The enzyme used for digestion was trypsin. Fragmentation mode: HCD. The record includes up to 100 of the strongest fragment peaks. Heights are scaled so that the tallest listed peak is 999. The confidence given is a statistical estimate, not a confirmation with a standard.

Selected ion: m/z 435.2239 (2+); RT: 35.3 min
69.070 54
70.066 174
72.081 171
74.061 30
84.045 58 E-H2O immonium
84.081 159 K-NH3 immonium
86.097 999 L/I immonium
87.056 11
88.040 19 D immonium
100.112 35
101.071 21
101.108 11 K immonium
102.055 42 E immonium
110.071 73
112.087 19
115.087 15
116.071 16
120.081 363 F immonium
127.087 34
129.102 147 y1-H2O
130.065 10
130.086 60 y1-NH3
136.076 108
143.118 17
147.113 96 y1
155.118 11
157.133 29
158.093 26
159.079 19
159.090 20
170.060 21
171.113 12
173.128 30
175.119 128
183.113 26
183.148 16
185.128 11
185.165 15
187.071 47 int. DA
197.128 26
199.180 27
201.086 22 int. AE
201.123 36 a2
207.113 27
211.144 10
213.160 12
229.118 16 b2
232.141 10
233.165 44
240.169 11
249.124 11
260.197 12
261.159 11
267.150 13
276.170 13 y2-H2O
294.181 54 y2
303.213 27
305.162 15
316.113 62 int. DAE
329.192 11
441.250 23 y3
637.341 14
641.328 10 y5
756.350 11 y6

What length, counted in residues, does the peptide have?
7 amino acid residues.

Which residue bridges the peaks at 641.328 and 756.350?
Gap 115.022: aspartate (D), residue mass 115.027.

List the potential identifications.
IDAEFFK
Estimated probability: 0.90

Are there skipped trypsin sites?
Zero missed sites.